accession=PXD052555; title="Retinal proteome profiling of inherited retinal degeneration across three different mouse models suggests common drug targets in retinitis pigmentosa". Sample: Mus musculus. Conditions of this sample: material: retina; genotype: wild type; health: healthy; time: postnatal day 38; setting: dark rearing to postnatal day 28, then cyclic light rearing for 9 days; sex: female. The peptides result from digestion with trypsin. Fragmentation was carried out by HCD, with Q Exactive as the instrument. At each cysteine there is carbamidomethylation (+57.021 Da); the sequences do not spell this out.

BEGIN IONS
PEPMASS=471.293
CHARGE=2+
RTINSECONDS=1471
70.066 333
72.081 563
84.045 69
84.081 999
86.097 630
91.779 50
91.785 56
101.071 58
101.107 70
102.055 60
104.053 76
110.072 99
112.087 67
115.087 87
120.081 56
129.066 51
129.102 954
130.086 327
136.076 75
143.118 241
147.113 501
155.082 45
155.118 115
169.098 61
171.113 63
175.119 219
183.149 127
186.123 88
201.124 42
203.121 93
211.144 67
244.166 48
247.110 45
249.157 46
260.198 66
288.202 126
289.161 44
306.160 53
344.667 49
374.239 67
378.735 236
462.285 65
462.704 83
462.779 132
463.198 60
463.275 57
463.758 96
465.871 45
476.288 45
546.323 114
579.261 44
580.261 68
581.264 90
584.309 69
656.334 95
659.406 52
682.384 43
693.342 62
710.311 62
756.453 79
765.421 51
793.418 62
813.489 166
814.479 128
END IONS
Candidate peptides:
  KGPLATGGIK (99%)
Elemental formula: C42H76N12O12
Monoisotopic mass: 940.5706 Da
Intensity explained: 56%
Bonds covered: 7 of 9
Peptide ends: one end was not made by the enzyme
Stretches of unproven order: A5-T6
Annotation:
70.066 → immonium P
84.081 → immonium K-NH3
86.097 → immonium L/I
101.107 → a1
129.102 → y1-H2O
130.086 → y1-NH3
147.113 → y1
169.098 → b2-NH3
186.123 → b2
260.198 → y2
374.239 → y4
378.735 → y8²⁺
462.285 → precursor-H2O²⁺
462.779 → precursor-NH3²⁺
546.323 → y6
659.406 → y7
682.384 → b8
756.453 → y8
813.489 → y9